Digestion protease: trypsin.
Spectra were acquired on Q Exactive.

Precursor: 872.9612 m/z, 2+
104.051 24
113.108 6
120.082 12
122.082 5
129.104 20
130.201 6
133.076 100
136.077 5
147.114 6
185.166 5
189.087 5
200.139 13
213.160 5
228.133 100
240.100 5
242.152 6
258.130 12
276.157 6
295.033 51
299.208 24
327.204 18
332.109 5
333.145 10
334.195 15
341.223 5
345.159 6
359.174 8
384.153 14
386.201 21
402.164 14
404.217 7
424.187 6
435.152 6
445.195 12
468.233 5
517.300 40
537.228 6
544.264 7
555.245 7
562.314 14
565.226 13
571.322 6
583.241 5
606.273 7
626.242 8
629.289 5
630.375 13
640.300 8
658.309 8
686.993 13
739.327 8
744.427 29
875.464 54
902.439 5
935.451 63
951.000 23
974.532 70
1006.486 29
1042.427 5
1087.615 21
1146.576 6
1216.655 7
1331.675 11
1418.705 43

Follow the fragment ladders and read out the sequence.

The 2+ precursor ion, m/z 872.9612, has neutral mass 1743.908 Da.

With water plus a proton (19.018) as the starting point, the y ladder from the C-terminus reads:
y1 147.114: +128.096 = K
y2 276.157: +129.043 = E
y3 404.217: +128.060 = Q
y4 517.300: +113.083 = L/I
y5 630.375: +113.075 = L/I
y6 744.427: +114.052 = N
y7 875.464: +131.037 = M
y8 974.532: +99.068 = V
y9 1087.615: +113.083 = L/I
y10 1216.655: +129.040 = E
y11 1331.675: +115.020 = D
y12 1418.705: +87.030 = S
Gap from the last y ion to MH+: 326.21 = an unresolved gap

b ladder, starting at 1.007 for a proton, read from the N-terminus:
b ion 228.133: +227.126 = a gap that fits A + R, or L/I + N, or Q + V (order open)
b ion 327.204: +99.071 = V
b ion 658.309: +331.105 = an unresolved gap

Sequence with mass gaps: [gap 227.126]VSDELVMNLLQEK. L = Leu or Ile.

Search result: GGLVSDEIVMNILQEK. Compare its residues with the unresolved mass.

227.126 = GGL (calculated 227.127)
Total: 1743.908 Da calculated, 1743.908 Da from the precursor.

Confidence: confident
Fragment ions: 228.133 [b3+]; 974.532 [y8+]; 875.464 [y7+]; 1418.705 [y12+]; 517.300 [y4+]; 744.427 [y6+]; 104.051 [imm(M)]; 299.208 [a4+]; 386.201 [y3-H2O+]; 1087.615 [y9+]; 327.204 [b4+]; 630.375 [y5+]; 200.139 [a3+]; 445.195 [internal-SDEI]; 1331.675 [y11+]; 658.309 [b7+]; 640.300 [b7-H2O+]; 359.174 [internal-MNI]; 404.217 [y3+]; 1216.655 [y10+]; 242.152 [internal-LQ]; 345.159 [internal-VMN]; 276.157 [y2+]; 147.114 [y1+]; 185.166 [internal-LV-CO]; 332.109 [internal-SDE]; 213.160 [internal-LV]